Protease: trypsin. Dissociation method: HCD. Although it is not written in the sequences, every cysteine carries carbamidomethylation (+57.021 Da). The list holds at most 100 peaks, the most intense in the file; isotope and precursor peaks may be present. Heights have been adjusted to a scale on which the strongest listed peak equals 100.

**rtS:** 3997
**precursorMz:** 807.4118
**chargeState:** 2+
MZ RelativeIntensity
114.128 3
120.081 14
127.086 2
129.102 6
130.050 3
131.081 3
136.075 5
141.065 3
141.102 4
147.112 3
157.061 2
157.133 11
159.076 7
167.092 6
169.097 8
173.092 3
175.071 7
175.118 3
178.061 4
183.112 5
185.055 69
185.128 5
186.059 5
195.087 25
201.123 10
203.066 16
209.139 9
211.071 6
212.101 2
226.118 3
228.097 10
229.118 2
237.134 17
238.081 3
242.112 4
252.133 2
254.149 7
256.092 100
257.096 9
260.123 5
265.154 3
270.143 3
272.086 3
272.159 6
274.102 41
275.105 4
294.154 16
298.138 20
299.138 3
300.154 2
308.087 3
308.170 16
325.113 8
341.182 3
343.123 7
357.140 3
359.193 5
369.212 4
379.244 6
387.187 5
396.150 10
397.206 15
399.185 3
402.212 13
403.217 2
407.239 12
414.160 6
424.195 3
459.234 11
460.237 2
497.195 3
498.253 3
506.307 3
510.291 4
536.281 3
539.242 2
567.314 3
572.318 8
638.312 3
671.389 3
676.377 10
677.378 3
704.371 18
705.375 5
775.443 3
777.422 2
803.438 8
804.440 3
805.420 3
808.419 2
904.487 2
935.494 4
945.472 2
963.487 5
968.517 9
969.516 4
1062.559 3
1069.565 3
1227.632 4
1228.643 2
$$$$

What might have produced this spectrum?
  DSAISATPAEVLGHVF, probability 0.99

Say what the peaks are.
* 120.08 = immonium F
* 131.08 = int(SA-CO)
* 141.07 = int(SA-H2O)
* 141.10 = int(PA-CO)
* 157.13 = int(AI-CO)
* 159.08 = int(SA)
* 167.09 = int(GH-CO)
* 169.10 = int(PA)
* 173.09 = int(AT)
* 175.07 = a_2+
* 183.11 = int(IS-H2O)
* 185.06 = b_2-H2O+
* 185.13 = int(AI)
* 186.06 = b_2-H2O+ isotope
* 195.09 = int(GH)
* 201.12 = int(IS)
* 203.07 = b_2+
* 209.14 = int(HV-CO)
* 229.12 = int(EV)
* 237.13 = int(HV)
* 242.11 = int(SAT-H2O)
* 252.13 = int(ATP-H2O)
* 254.15 = int(SAI-H2O)
* 256.09 = b_3-H2O+
* 257.10 = b_3-H2O+ isotope
* 260.12 = int(SAT)
* 265.15 = y_2+
* 270.14 = int(ATP)
* 272.16 = int(SAI)
* 274.10 = b_3+
* 275.11 = b_3+ isotope
* 294.15 = int(GHV)
* 298.14 = int(PAE)
* 299.14 = int(PAE) isotope
* 300.15 = int(AEV)
* 308.17 = int(LGH)
* 341.18 = int(ATPA)
* 359.19 = a_4+
* 387.19 = b_4+
* 397.21 = int(PAEV)
* 399.19 = int(TPAE)
* 402.21 = y_3+
* 403.22 = y_3+ isotope
* 407.24 = int(VLGH)
* 459.23 = y_4+
* 460.24 = y_4+ isotope
* 510.29 = int(PAEVL)
* 567.31 = int(PAEVLG)
* 572.32 = y_5+
* 671.39 = y_6+
* 968.52 = y_9+
* 969.52 = y_9+ isotope
* 1069.57 = y_10+
* 1227.63 = y_12+
* 1228.64 = y_12+ isotope